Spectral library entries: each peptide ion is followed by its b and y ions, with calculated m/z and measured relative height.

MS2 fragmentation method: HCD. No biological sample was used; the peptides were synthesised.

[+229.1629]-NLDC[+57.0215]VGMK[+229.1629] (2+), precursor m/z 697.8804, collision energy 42
Masse 572.3242 Int. 1.00 = b3
Masse 344.2131 Int. 0.96 = b1
Masse 376.2757 Int. 0.90 = y1
Masse 564.3377 Int. 0.62 = y3
Masse 732.3548 Int. 0.42 = b4
Masse 823.4368 Int. 0.31 = y5
Masse 457.2972 Int. 0.25 = b2
Masse 888.4446 Int. 0.21 = b6
Masse 507.3162 Int. 0.19 = y2
Masse 663.4061 Int. 0.15 = y4
Masse 831.4232 Int. 0.14 = b5
Masse 938.4637 Int. 0.08 = y6
Masse 1019.4852 Int. 0.06 = b7
Masse 1051.5477 Int. 0.05 = y7

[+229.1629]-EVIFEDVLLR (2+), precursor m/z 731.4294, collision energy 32
Masse 500.3555 Int. 1.00 = y4
Masse 962.5032 Int. 0.96 = b6
Masse 175.1190 Int. 0.46 = y1
Masse 359.2128 Int. 0.38 = b1
Masse 458.2812 Int. 0.32 = b2
Masse 571.3653 Int. 0.32 = b3
Masse 1061.5717 Int. 0.32 = b7
Masse 1103.6459 Int. 0.27 = y9
Masse 1174.6558 Int. 0.26 = b8
Masse 1004.5775 Int. 0.24 = y8
Masse 891.4935 Int. 0.22 = y7
Masse 615.3824 Int. 0.16 = y5
Masse 718.4337 Int. 0.15 = b4
Masse 847.4763 Int. 0.15 = b5
Masse 1287.7397 Int. 0.11 = b9
Masse 744.4250 Int. 0.06 = y6
Masse 288.2030 Int. 0.04 = y2
Masse 401.2871 Int. 0.04 = y3

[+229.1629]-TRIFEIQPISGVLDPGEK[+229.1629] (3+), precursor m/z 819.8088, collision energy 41
Masse 659.3926 Int. 1.00 = y4
Masse 559.3320 Int. 0.51 = b7^2+
Masse 438.7607 Int. 0.29 = b5^2+
Masse 376.2757 Int. 0.26 = y1
Masse 562.3398 Int. 0.20 = y3
Masse 607.8584 Int. 0.19 = b8^2+
Masse 876.5141 Int. 0.19 = b5
Masse 1117.6567 Int. 0.16 = b7
Masse 495.3027 Int. 0.08 = b6^2+
Masse 505.3183 Int. 0.08 = y2
Masse 330.1999 Int. 0.07 = y4^2+
Masse 664.4004 Int. 0.07 = b9^2+
Masse 774.4195 Int. 0.07 = y5
Masse 989.5981 Int. 0.07 = b6
Masse 736.4271 Int. 0.06 = b11^2+
Masse 487.3190 Int. 0.05 = b2
Masse 887.5035 Int. 0.05 = y6
Masse 707.9164 Int. 0.04 = b10^2+
Masse 244.1631 Int. 0.02 = b2^2+
Masse 331.2179 Int. 0.02 = b1
Masse 374.2394 Int. 0.02 = b4^2+

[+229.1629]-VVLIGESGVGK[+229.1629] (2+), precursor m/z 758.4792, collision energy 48
Masse 329.2386 Int. 1.00 = b1
Masse 428.3070 Int. 0.69 = b2
Masse 541.3911 Int. 0.28 = b3
Masse 433.2972 Int. 0.21 = y2
Masse 376.2757 Int. 0.10 = y1
Masse 676.4191 Int. 0.06 = y5
Masse 589.3871 Int. 0.05 = y4
Masse 862.4832 Int. 0.05 = y7
Masse 654.4752 Int. 0.04 = b4
Masse 532.3656 Int. 0.03 = y3
Masse 711.4966 Int. 0.03 = b5
Masse 840.5392 Int. 0.02 = b6
Masse 975.5672 Int. 0.02 = y8
Masse 805.4617 Int. 0.01 = y6
Masse 984.5927 Int. 0.01 = b8
Masse 1088.6512 Int. 0.01 = y9

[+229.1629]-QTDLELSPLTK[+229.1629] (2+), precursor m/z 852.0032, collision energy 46
Masse 574.3034 Int. 1.00 = b3
Masse 816.4301 Int. 0.37 = b5
Masse 358.2288 Int. 0.35 = b1
Masse 376.2757 Int. 0.23 = y1
Masse 477.3234 Int. 0.19 = y2
Masse 687.3875 Int. 0.16 = b4
Masse 459.2765 Int. 0.09 = b2
Masse 774.4922 Int. 0.06 = y5
Masse 590.4075 Int. 0.05 = y3
Masse 929.5141 Int. 0.05 = b6
Masse 1016.5461 Int. 0.03 = b7
Masse 887.5764 Int. 0.01 = y6

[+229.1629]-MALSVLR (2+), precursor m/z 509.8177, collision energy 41
Masse 632.3639 Int. 1.00 = b4
Masse 175.1190 Int. 0.97 = y1
Masse 545.3318 Int. 0.41 = b3
Masse 432.2478 Int. 0.38 = b2
Masse 361.2107 Int. 0.21 = b1
Masse 658.4246 Int. 0.19 = y6
Masse 731.4323 Int. 0.19 = b5
Masse 288.2030 Int. 0.10 = y2
Masse 587.3875 Int. 0.08 = y5

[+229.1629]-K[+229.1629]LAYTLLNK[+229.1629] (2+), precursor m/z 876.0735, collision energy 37
Masse 587.4281 Int. 1.00 = b1
Masse 376.2757 Int. 0.63 = y1
Masse 490.3187 Int. 0.62 = y2
Masse 771.5493 Int. 0.47 = b3
Masse 700.5121 Int. 0.40 = b2
Masse 934.6126 Int. 0.37 = b4
Masse 603.4027 Int. 0.35 = y3
Masse 1148.7444 Int. 0.33 = b6
Masse 1035.6603 Int. 0.30 = b5
Masse 817.5345 Int. 0.27 = y5
Masse 1164.7190 Int. 0.27 = y8
Masse 1261.8284 Int. 0.25 = b7
Masse 980.5978 Int. 0.24 = y6
Masse 1051.6349 Int. 0.23 = y7
Masse 716.4868 Int. 0.22 = y4
Masse 1375.8713 Int. 0.17 = b8
Masse 574.8758 Int. 0.14 = b6^2+
Masse 518.3338 Int. 0.13 = b5^2+
Masse 467.8099 Int. 0.05 = b4^2+
Masse 631.4178 Int. 0.04 = b7^2+
Masse 688.4393 Int. 0.04 = b8^2+

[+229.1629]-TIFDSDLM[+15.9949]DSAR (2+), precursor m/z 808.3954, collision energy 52
Masse 175.1190 Int. 1.00 = y1
Masse 331.2179 Int. 0.94 = b1
Masse 333.1881 Int. 0.87 = y3
Masse 444.3019 Int. 0.36 = b2
Masse 706.3973 Int. 0.26 = b4
Masse 246.1561 Int. 0.24 = y2
Masse 908.4563 Int. 0.19 = b6
Masse 591.3704 Int. 0.12 = b3
Masse 448.2150 Int. 0.11 = y4
Masse 793.4293 Int. 0.03 = b5

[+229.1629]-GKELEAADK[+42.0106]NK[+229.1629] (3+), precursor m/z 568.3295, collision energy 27
Masse 490.3187 Int. 1.00 = y2
Masse 775.4511 Int. 0.50 = y4
Masse 376.2757 Int. 0.49 = y1
Masse 660.4242 Int. 0.32 = y3
Masse 786.4559 Int. 0.26 = b5
Masse 388.2292 Int. 0.25 = y4^2+
Masse 607.3349 Int. 0.25 = b9^2+
Masse 330.7157 Int. 0.23 = y3^2+
Masse 429.2502 Int. 0.21 = b6^2+
Masse 464.7687 Int. 0.21 = b7^2+
Masse 544.3292 Int. 0.21 = b3
Masse 857.4930 Int. 0.21 = b6
Masse 846.4882 Int. 0.20 = y5
Masse 459.2663 Int. 0.18 = y6^2+
Masse 423.7478 Int. 0.14 = y5^2+
Masse 928.5301 Int. 0.14 = b7
Masse 522.2822 Int. 0.13 = b8^2+
Masse 657.4133 Int. 0.12 = b4
Masse 393.7316 Int. 0.11 = b5^2+
Masse 917.5254 Int. 0.10 = y6
Masse 1043.5570 Int. 0.09 = b8
Masse 329.2103 Int. 0.05 = b4^2+
Masse 664.3564 Int. 0.05 = b10^2+
Masse 523.7876 Int. 0.03 = y7^2+
Masse 1046.5680 Int. 0.03 = y7
Masse 272.6682 Int. 0.02 = b3^2+

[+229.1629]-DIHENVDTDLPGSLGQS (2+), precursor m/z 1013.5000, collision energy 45
Masse 345.1971 Int. 1.00 = b1
Masse 458.2812 Int. 0.60 = b2
Masse 595.3401 Int. 0.35 = b3
Masse 724.3827 Int. 0.17 = b4
Masse 838.4257 Int. 0.12 = b5
Masse 634.8015 Int. 0.04 = b9^2+
Masse 1052.5210 Int. 0.04 = b7
Masse 106.0499 Int. 0.03 = y1
Masse 1268.5956 Int. 0.03 = b9
Masse 234.1084 Int. 0.02 = y2
Masse 645.3203 Int. 0.02 = y7
Masse 937.4941 Int. 0.02 = b6
Masse 291.1299 Int. 0.01 = y3